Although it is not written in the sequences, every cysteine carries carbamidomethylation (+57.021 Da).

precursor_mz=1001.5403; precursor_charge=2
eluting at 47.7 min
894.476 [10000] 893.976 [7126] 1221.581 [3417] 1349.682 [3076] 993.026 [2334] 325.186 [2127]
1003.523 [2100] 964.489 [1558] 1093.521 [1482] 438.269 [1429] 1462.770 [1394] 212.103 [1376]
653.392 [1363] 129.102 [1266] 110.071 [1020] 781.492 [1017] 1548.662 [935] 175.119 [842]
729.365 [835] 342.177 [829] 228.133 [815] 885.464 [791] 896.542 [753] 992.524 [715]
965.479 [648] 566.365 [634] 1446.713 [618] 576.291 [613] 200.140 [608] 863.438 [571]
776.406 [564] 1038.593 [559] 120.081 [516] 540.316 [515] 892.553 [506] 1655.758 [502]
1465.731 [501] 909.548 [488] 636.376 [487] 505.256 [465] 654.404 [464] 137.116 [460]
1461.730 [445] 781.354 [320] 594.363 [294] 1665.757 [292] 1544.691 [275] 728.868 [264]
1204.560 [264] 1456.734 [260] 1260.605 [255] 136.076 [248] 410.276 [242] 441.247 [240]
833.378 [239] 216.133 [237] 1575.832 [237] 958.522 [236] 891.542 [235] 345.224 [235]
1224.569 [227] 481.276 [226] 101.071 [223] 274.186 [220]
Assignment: SKPNLLKQETSSLACGLR
Match probability: 99%
PTMs: only the fixed ones | Mass error: -0.8 ppm | Matched intensity: 75% | Backbone bonds with an ion: 13 of 17 | Protein: Brefeldin A-inhibited guanine nucleotide-exchange protein 1 (ARFGEF1, Q9Y6D6) | Location: 1715-1732 | Organism: Homo sapiens | Order taken from the database: S1-K2, P3-N4, S12-L13, G16-L17
What each peak is: 175.119 (y1+), 345.224 (y3+), 505.256 (y4+), 576.291 (y5+), 776.406 (y7+), 863.438 (y8+), 964.489 (y9+), 1093.521 (y10+), 1221.581 (y11+), 1349.682 (y12+), 1462.770 (y13+), 1575.832 (y14+), 893.976 (y16++), 216.133 (b2+), 540.316 (b5+), 653.392 (b6+), 781.492 (b7+), 909.548 (b8+), 1038.593 (b9+), 1204.560 (y11-NH3+), 885.464 (y16-NH3++), 636.376 (b6-NH3+), 891.542 (b8-H2O+), 992.524 (precursor-H2O++), 993.026 (precursor-NH3++), 200.140 (internal-NL-CO), 212.103 (internal-PN), 228.133 (internal-NL), 325.186 (internal-PNL), 438.269 (internal-PNLL), 566.365 (internal-PNLLK), 101.071 (immonium Q), 894.476 (y16++ isotope)

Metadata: In terms of species, the sample is from Homo sapiens. Conditions of this sample: extract: whole proteome; method: triplex SILAC (light/medium/heavy), basic reversed-phase fractionation, Q Exactive; silac mix: light lenalidomide 1 uM, medium lenalidomide 10 uM, heavy DMSO; fraction: 09. Digestion: trypsin. For these spectra the fragmentation method was HCD.